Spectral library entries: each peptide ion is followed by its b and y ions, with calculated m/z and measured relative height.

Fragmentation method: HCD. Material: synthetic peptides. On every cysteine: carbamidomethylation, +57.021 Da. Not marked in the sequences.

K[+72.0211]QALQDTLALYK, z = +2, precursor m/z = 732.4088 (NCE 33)
147.113  953 y(1); 310.176  406 y(2); 329.182  905 b(2); 400.219  731 b(3); 423.260  222 y(3)
494.297  280 y(4); 513.303  142 b(4); 607.381  70 y(5); 708.429  210 y(6); 823.456  280 y(7)
857.436  71 b(7); 951.515  346 y(8); 1064.599  389 y(9); 1135.636  999 y(10); 1263.694  75 y(11)

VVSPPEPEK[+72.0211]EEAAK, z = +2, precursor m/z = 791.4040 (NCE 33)
147.113  88 y(1); 199.144  137 b(2); 218.150  49 y(2); 286.176  55 b(3); 289.187  50 y(3)
383.229  10 b(4); 418.230  51 y(4); 487.245  98 y(8)++; 547.272  49 y(5); 582.793  7 b(10)++
600.293  152 y(10)++; 648.820  999 y(11)++; 692.336  30 y(12)++; 706.377  19 b(7); 747.388  57 y(6)
876.431  14 y(7); 973.484  467 y(8); 1102.526  66 y(9); 1199.579  463 y(10); 1296.632  159 y(11)
1383.664  79 y(12)

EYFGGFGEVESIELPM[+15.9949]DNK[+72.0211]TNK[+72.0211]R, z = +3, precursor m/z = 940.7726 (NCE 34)
175.119  999 y(1); 293.113  168 b(2); 375.235  214 y(2); 489.278  350 y(3); 590.326  555 y(4)
632.304  532 y(9)++; 790.442  234 y(5); 887.357  108 b(8); 904.485  680 y(6); 986.425  92 b(9)
1019.512  620 y(7); 1162.557  120 y(19)++; 1166.547  166 y(8); 1263.600  551 y(9); 1264.602  626 y(21)++

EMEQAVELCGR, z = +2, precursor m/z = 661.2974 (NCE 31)
175.119  385 y(1); 232.140  35 y(2); 261.090  95 b(2); 392.171  47 y(3); 505.255  181 y(4)
518.192  30 b(4); 589.229  23 b(5); 634.298  273 y(5); 733.366  173 y(6); 804.403  175 y(7)
932.462  999 y(8); 1061.504  117 y(9)

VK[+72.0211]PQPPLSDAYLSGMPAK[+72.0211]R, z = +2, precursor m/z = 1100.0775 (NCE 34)
175.119  92 y(1); 300.192  244 b(2); 375.235  21 y(2); 397.245  36 b(3); 446.272  21 y(3)
525.303  102 b(4); 543.325  122 y(4); 731.387  75 y(6); 789.403  46 y(14)++; 818.419  151 y(7)
828.919  38 b(15)++; 837.930  999 y(15)++; 931.503  82 y(8); 950.485  15 y(17)++; 1094.566  84 y(9)
1165.603  162 y(10); 1280.630  56 y(11); 1367.662  104 y(12); 1480.746  50 y(13); 1577.799  145 y(14)
1656.830  14 b(15); 1674.852  372 y(15); 1899.963  101 y(17)

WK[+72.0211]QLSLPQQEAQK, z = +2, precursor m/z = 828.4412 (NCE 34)
147.113  63 y(1); 275.171  36 y(2); 346.208  86 y(3); 387.203  425 b(2); 414.714  17 y(7)++
471.256  10 y(8)++; 475.251  116 y(4); 515.261  227 b(3); 603.310  86 y(5); 628.345  55 b(4)
715.377  14 b(5); 731.368  34 y(6); 828.421  999 y(7); 941.505  157 y(8); 1028.537  287 y(9)
1141.621  195 y(10); 1269.680  150 y(11); 1469.796  30 y(12)

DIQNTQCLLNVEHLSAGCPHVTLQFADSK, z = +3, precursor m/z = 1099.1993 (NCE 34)
147.113  323 y(1); 229.118  602 b(2); 234.145  838 y(2); 349.172  358 y(3); 357.177  466 b(3)
420.209  387 y(4); 471.220  156 b(4); 567.277  571 y(5); 572.267  283 b(5); 621.828  271 y(11)++
695.336  208 y(6); 808.420  316 y(7); 909.468  999 y(8); 934.460  322 y(17)++; 1008.536  560 y(9)
1105.537  356 y(20)++; 1145.595  233 y(10); 1242.648  621 y(11); 1299.636  378 b(11); 1459.700  440 y(13)
1530.737  184 y(14); 1617.769  463 y(15); 1730.853  175 y(16)

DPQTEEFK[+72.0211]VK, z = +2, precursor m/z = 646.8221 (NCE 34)
147.113  373 y(1); 213.087  385 b(2); 246.181  242 y(2); 341.146  389 b(3); 442.193  97 b(4)
446.297  334 y(3); 571.236  56 b(5); 589.309  186 y(9)++; 593.366  365 y(4); 700.278  51 b(6)
722.408  396 y(5); 847.347  51 b(7); 851.451  566 y(6); 952.499  999 y(7); 1047.463  55 b(8)
1080.557  271 y(8)

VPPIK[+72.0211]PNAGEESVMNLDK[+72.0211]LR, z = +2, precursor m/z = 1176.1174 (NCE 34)
175.119  163 y(1); 197.128  244 b(2); 288.203  63 y(2); 294.181  138 b(3); 407.265  123 b(4)
488.319  300 y(3); 603.346  46 y(4); 607.381  289 b(5); 716.430  28 y(5); 824.404  22 y(14)++
830.473  84 y(6); 872.930  66 y(15)++; 889.514  30 b(8); 961.514  86 y(7); 972.988  58 y(16)++
1060.582  21 y(8); 1078.057  35 y(18)++; 1126.583  624 y(19)++; 1147.614  122 y(9); 1276.657  110 y(10)
1405.699  47 y(11); 1462.721  164 y(12); 1533.758  92 y(13); 1647.801  55 y(14); 1744.853  999 y(15)
1944.969  89 y(16)

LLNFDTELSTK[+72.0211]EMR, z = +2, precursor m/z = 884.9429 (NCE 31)
175.119  358 y(1); 227.175  999 b(2); 306.159  266 y(2); 341.218  391 b(3); 435.202  109 y(3)
488.287  25 b(4); 603.314  79 b(5); 635.318  59 y(4); 704.361  61 b(6); 732.367  59 b(12)++
736.366  280 y(5); 823.398  511 y(6); 828.401  62 y(13)++; 833.404  331 b(7); 936.482  315 y(7)
1065.525  324 y(8); 1166.572  226 y(9); 1281.599  246 y(10); 1334.684  20 b(11); 1428.667  148 y(11)
1542.710  167 y(12); 1594.767  13 b(13)

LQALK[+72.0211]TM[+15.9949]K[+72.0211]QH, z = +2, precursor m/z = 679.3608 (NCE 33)
156.077  206 y(1); 242.150  999 b(2); 284.135  53 y(2); 313.187  734 b(3); 426.271  62 b(4)
466.729  102 y(6)++; 484.251  226 y(3); 631.287  224 y(4); 732.334  658 y(5); 932.451  413 y(6)
1045.535  251 y(7); 1116.572  538 y(8)

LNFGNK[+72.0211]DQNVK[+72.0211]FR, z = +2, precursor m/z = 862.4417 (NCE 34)
175.119  501 y(1); 228.134  721 b(2); 322.187  505 y(2); 375.203  79 b(3); 431.209  25 b(7)++
432.224  21 b(4); 522.303  802 y(3); 546.267  35 b(5); 621.372  279 y(4); 735.415  429 y(5)
746.383  44 b(6); 748.878  52 y(11)++; 978.500  999 y(7); 989.469  47 b(8); 1178.616  432 y(8)
1292.659  283 y(9); 1349.681  686 y(10); 1496.749  280 y(11); 1610.792  25 y(12)